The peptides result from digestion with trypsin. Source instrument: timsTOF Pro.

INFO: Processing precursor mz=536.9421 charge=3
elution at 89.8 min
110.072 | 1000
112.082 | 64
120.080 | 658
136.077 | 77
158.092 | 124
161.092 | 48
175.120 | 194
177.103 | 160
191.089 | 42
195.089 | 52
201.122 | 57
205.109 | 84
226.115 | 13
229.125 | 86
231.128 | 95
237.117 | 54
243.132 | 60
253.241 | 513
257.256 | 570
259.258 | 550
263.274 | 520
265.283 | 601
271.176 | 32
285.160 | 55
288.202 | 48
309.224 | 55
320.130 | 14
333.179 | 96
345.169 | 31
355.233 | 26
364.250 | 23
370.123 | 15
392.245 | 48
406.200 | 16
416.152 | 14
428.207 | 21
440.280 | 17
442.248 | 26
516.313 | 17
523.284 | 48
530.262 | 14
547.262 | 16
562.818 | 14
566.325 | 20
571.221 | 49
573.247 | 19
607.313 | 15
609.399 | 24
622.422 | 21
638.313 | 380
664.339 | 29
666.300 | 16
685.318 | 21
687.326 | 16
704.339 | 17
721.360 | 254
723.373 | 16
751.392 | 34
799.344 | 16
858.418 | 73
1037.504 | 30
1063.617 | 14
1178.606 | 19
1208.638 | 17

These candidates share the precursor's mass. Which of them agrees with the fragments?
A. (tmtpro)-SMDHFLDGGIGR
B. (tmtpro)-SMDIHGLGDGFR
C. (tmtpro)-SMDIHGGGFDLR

C. Matched b and y ions by option: 4 for A, 8 for B and 11 for C.

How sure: firm
Ions assigned: H immonium at 110.07, F immonium at 120.08, y1-NH3 at 158.09, y1 at 175.12, int HG at 195.09, y2-NH3 at 271.18, y2 at 288.20, a1 at 364.25, b1 at 392.25, b2 at 523.28, b8^2 at 530.26, y5 at 607.31, b3 at 638.31, y6 at 664.34, y7-NH3 at 704.34, y7 at 721.36, b4 at 751.39, y8 at 858.42